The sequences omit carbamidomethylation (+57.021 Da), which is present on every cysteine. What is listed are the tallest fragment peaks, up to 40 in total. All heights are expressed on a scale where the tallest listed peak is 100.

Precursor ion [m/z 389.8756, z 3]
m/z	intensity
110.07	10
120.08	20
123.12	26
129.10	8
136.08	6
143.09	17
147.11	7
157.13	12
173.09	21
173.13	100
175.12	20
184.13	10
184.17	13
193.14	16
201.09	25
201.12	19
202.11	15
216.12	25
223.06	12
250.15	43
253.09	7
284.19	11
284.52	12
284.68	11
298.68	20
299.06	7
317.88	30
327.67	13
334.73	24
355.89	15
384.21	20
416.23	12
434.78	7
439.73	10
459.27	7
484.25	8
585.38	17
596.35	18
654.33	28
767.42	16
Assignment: SLAELGGHLDR (fairly high, 90%)
Monoisotopic mass: 1166.6044 Da; Explained intensity: 34%; Cleavages seen: 4 of 10; Neutral mass: 1166.605 Da; Order taken from the database: S1-L2, A3-E4, G6-D10
Peak labels: 110.07 imm H | 173.13 a2 | 175.12 y1 | 201.12 b2 | 327.67 y6++ | 384.21 y7++ | 439.73 y8-H2O++ | 484.25 y9++ | 654.33 y6 | 767.42 y7

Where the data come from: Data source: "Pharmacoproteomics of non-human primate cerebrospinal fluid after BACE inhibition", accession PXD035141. Sample source (organism): Macaca mulatta. The sample: material: cerebrospinal fluid. The enzyme used for digestion was trypsin. Data were collected with HCD fragmentation on Q Exactive.